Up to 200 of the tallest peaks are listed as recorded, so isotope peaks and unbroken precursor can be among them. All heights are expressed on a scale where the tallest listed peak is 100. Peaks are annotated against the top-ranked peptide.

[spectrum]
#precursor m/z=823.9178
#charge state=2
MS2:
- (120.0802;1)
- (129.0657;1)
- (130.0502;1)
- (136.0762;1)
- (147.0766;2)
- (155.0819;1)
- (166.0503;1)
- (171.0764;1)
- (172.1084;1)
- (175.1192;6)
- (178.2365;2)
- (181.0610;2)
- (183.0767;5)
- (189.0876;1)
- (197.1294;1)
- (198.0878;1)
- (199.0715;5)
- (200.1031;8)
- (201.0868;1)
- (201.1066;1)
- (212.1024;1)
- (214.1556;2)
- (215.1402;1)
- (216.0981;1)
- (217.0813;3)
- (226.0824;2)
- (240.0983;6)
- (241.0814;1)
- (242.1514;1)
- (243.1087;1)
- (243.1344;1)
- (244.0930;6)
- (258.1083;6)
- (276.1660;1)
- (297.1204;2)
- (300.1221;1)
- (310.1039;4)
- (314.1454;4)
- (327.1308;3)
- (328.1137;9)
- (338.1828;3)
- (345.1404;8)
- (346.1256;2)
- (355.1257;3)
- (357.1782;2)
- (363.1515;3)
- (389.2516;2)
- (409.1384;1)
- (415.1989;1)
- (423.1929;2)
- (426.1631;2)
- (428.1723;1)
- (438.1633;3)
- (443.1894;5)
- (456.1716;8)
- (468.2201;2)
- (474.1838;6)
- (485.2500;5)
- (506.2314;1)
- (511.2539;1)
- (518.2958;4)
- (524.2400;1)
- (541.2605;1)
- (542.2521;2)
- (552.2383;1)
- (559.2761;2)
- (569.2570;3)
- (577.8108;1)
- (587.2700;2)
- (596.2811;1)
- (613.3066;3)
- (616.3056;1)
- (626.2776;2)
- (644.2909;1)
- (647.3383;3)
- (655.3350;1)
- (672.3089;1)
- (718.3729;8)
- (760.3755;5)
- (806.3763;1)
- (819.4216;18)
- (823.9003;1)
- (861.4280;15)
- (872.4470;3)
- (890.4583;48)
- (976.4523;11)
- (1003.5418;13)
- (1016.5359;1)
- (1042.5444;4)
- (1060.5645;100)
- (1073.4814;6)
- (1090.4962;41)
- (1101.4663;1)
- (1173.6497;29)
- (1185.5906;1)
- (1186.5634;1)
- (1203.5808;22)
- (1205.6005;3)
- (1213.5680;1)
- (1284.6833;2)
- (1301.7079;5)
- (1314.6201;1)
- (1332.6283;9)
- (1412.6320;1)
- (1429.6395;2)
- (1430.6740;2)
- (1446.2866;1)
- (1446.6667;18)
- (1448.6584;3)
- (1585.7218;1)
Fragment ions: y10 1060.5645 | y8 890.4583 | y11 1173.6497 | y7 819.4216 | y9 1003.5418 | b3-H2O 328.1137 | b4-H2O 456.1716 | int SEQ 345.1404 | y6 718.3729 | int EQ 258.1083 | b4 474.1838 | y1 175.1192 | int EQ-H2O 240.0983 | y12 1301.7079 | int AE-H2O 183.0767 | b2-H2O 199.0715 | y10-H2O 1042.5444 | y4 518.2958 | b2 217.0813 | int SEQ-H2O 327.1308 | b5-H2O 569.2570 | y5 647.3383 | y8-H2O 872.4470 | b3 346.1256 | y3 389.2516 | b6-H2O 626.2776 | int QI-CO 214.1556 | b5 587.2700 | a5 559.2761 | y12-NH3 1284.6833 | int LT-H2O 197.1294 | y2 276.1660 | b6 644.2909 | int QI 242.1514 | a2 189.0876 | int EL 243.1344 | int LT 215.1402 | int AE 201.0868
Candidates:
* ESEQIGIATAEELTR (prob. 99%)
Modifications: none
Molecular formula: C68H115N19O28
Monoisotopic mass: 1645.8159 Da
Precursor error: +3.1 ppm
Bond coverage: 13 of 14
Protein match: Synaptosomal-associated protein 29 (LOC113503064, A0A7E5WKM0)
Measured neutral mass: 1645.821 Da
Residues the ladder does not order: E1-S2

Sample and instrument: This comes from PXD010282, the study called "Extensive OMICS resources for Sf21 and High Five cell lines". The study's record names Spodoptera frugiperda and Trichoplusia ni. Conditions of this sample: strain: High Five; material: cells; extract: tryptic peptides, high pH reversed-phase prefractionated; method: MaxQuant Andromeda peak list, HCD FTMS. Digest: trypsin. Charge deconvolution was applied to those fragments whose charge was readable.